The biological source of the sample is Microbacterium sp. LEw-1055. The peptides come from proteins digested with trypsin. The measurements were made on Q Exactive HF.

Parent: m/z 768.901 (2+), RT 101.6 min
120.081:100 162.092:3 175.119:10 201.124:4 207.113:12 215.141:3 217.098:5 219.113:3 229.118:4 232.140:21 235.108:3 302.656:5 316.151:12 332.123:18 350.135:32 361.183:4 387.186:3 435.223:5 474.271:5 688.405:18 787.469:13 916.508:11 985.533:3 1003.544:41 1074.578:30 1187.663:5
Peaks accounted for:
imm F: 120.081
y1: 175.119
VT internal: 201.124
a2: 207.113
TL internal: 215.141
b2-18: 217.098
DL internal: 229.118
y2: 232.140
b2: 235.108
SDL internal: 316.151
b3-18: 332.123
b3: 350.135
y3: 361.183
SDLA internal: 387.186
y4: 474.271
y6: 688.405
y7: 787.469
y8: 916.508
y9-18: 985.533
y9: 1003.544
y10: 1074.578
y11: 1187.663
Plausible peptides:
#1 FSDLASEVTLLEGR (confident)
Mods: none
Formula: C67H109N17O24
Calculated monoisotopic mass: 1535.7831 Da
Residues the ladder does not order: F1-S2, T9-L10